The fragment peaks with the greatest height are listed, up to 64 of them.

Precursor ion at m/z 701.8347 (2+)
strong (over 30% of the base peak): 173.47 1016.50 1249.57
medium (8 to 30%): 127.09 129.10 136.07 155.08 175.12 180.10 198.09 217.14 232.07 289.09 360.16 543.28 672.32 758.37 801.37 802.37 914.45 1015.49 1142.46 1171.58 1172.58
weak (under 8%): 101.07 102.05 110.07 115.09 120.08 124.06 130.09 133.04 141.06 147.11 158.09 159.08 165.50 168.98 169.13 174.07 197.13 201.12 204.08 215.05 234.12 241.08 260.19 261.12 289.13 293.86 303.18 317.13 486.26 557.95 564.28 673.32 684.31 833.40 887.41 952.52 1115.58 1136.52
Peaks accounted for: 102.05 imm(E), 133.04 imm(C(cam)), 158.09 y1-NH3, 175.12 y1, 204.08 a2, 232.07 b2, 289.09 b3, 317.13 internal C(cam)GV, 486.26 y4, 543.28 y5, 672.32 y6, 801.37 y7, 914.45 y8, 1015.49 y9, 1171.58 y11
Rank 1: AC(cam)GVTIEEGPVDR (prob. 99%)
Modifications: carbamidomethylation on C2 | Monoisotopic mass: 1401.6558 Da | Mass error: -0.7 ppm

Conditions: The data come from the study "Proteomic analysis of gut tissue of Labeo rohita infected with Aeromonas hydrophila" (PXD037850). Species: Labeo rohita. Sample conditions: material: intestine tissue; treatment: vehicle (PBS injection); time: 48 hours post infection. For digestion, trypsin was used. Acquired on Orbitrap Fusion with HCD.